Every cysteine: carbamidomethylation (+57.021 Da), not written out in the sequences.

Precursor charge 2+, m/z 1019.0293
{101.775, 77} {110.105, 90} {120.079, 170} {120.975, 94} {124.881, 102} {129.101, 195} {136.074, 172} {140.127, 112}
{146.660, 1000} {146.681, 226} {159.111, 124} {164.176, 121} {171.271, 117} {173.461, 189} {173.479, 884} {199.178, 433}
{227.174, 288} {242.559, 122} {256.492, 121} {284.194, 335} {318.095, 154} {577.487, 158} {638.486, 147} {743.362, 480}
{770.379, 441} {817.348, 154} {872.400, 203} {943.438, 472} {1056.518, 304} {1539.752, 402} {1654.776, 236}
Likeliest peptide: IIGVDPEGSILAEPDELNR, very likely
PTMs: none
Molecular formula: C88H145N23O32
Error: +0.7 ppm
Share of listed intensity explained: 44%
Cleavages seen: 8 of 18
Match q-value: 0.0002
Measured neutral mass: 2036.044 Da
Residues the ladder does not order: P6-I10, P14-R19
Fragment ions:
mz,ion
199.178,a_2
227.174,b_2
284.194,b_3
743.362,y_6
770.379,y_14++
872.400,y_7
943.438,y_8
1056.518,y_9
1539.752,y_14
1654.776,y_15

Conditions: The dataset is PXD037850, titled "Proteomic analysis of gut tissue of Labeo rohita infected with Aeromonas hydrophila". The sample analysed here came from Labeo rohita. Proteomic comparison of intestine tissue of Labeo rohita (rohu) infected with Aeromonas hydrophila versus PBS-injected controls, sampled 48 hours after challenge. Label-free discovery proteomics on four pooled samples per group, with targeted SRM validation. Recorded for this sample: material: intestine tissue; treatment: vehicle (PBS injection); time: 48 hours post infection. Peptides were produced with trypsin as the protease. Instrument = Orbitrap Fusion; fragmentation = HCD.